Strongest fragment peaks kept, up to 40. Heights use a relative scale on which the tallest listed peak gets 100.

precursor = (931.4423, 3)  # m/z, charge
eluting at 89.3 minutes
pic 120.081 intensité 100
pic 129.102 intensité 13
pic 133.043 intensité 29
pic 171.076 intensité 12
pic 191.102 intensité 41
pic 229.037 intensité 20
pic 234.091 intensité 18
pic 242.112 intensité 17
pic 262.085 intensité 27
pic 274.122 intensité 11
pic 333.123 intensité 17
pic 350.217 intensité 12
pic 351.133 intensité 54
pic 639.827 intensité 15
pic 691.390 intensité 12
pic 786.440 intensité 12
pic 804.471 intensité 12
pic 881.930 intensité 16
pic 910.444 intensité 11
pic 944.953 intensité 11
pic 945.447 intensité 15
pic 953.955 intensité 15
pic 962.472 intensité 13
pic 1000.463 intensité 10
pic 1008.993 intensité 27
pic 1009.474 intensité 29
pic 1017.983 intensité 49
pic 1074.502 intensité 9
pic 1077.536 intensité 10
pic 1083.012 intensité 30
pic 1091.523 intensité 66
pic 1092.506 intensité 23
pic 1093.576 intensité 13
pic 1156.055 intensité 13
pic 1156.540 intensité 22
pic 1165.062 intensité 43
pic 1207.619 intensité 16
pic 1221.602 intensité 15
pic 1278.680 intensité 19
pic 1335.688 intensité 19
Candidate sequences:
1. KHTGPGILSMANAGPNTN[Deamidated]GSQFFIC[Carbamidomethyl]TA (confidence 75%)
2. KHTGPGILSMANAGPN[Deamidated]TNGSQFFIC[Carbamidomethyl]TA (confidence 20%)
Localization is not certain.
Source protein: Peptidyl-prolyl cis-trans isomerase A (PPIA, P62937); Residues: 91-117
Peak labels, taking the likeliest candidate:
| m/z | ion |
|---|---|
| 191.102 | y2+ |
| 351.133 | y3+ |
| 691.390 | b7+ |
| 804.471 | b8+ |
| 1093.576 | b11+ |
| 1207.619 | b12+ |
| 1278.680 | b13+ |
| 639.827 | b13++ |
| 1335.688 | b14+ |
| 881.930 | b18++ |
| 910.444 | b19++ |
| 953.955 | b20++ |
| 1017.983 | b21++ |
| 1091.523 | b22++ |
| 1165.062 | b23++ |
| 1221.602 | b24++ |
| 333.123 | y3-H2O+ |
| 944.953 | b20-H2O++ |
| 945.447 | b20-NH3++ |
| 1008.993 | b21-H2O++ |
| 1009.474 | b21-NH3++ |
| 1083.012 | b22-NH3++ |
| 1156.055 | b23-H2O++ |
| 1156.540 | b23-NH3++ |
| 234.091 | int. C[Carbamidomethyl]T-CO |
| 262.085 | int. C[Carbamidomethyl]T |
| 274.122 | int. IC[Carbamidomethyl] |
| 120.081 | imm. F |
| 133.043 | imm. C(cam) |

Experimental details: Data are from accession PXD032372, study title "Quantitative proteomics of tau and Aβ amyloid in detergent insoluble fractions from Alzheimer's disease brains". Derived from Homo sapiens. Recorded for this sample: material: frontal cortex; clinical group: Alzheimer's disease. Proteins were digested with Lys-N. Spectra from Orbitrap Eclipse, fragmentation method HCD.